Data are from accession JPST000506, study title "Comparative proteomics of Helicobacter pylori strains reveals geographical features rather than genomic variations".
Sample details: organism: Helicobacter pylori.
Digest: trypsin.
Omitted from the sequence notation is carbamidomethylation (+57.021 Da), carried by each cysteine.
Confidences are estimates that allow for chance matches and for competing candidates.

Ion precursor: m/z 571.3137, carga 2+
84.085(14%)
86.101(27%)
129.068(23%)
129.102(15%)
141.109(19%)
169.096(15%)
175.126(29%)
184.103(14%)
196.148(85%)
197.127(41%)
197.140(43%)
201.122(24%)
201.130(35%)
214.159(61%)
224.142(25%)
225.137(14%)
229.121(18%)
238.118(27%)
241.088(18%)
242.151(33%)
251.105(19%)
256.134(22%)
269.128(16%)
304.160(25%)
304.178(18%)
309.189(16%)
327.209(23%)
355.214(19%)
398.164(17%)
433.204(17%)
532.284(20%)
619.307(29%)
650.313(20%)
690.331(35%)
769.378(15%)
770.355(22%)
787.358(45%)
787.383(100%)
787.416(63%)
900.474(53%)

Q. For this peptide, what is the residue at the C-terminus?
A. R, arginine.

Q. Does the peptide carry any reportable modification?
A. No, nothing to report.

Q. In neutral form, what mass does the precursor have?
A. (m/z − 1.00728) × 2 = 1140.613 Da.

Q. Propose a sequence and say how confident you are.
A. QILPASVEER
How sure: 99%

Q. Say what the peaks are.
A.
214.159,a2
224.142,b2-H2O
242.151,b2
304.160,y2
433.204,y3
619.307,y5
690.331,y6
769.378,y7-H2O
770.355,y7-NH3
787.383,y7
900.474,y8

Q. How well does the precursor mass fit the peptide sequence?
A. -0.9 ppm, based on a calculated m/z of 571.3142.

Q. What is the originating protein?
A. Epoxyqueuosine reductase QueH (queH, A0A7K1NYZ3, Helicobacter pylori), residues 201 to 210.

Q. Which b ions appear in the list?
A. b2.

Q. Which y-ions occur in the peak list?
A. y2, y3, y5, y6, y7 and y8.